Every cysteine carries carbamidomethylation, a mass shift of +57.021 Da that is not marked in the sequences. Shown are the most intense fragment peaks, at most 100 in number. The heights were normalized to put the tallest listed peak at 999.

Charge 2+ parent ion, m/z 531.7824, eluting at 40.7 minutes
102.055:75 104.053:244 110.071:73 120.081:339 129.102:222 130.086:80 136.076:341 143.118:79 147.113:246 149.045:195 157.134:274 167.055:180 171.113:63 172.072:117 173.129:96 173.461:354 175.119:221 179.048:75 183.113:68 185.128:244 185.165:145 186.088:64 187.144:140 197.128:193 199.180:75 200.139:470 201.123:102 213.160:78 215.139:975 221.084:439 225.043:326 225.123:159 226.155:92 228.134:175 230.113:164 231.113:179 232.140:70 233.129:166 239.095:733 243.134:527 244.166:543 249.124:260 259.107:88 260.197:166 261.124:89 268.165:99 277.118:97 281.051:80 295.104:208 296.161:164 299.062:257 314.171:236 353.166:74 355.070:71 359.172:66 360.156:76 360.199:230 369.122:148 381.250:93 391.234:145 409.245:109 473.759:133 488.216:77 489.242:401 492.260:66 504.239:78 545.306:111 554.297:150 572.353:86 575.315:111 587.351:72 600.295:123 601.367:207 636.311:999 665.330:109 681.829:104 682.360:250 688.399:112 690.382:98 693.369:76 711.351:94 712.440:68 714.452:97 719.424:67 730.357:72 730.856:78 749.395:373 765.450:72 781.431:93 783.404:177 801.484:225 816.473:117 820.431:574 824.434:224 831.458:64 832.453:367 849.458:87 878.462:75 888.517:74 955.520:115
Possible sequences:
1. ELALFEQGR (0.99)
PTMs: none
Backbone bonds with an ion: 7 of 8
Neutral mass: 1061.550 Da
Residues the ladder does not order: E1-L2
Fragment ions: y5 (636.311) | a2 (215.139) | y7 (820.431) | b2 (243.134) | y4 (489.242) | y6 (749.395) | imm. F (120.081) | b3 (314.171) | y3 (360.199) | y1 (175.119) | b3-H2O (296.161) | b2-H2O (225.123) | b4-H2O (409.245) | a1 (102.055) | y2 (232.140)

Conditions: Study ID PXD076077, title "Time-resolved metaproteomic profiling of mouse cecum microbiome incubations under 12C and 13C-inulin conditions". Proteolysis: trypsin. The instrument was Orbitrap Fusion, and the fragmentation method was HCD.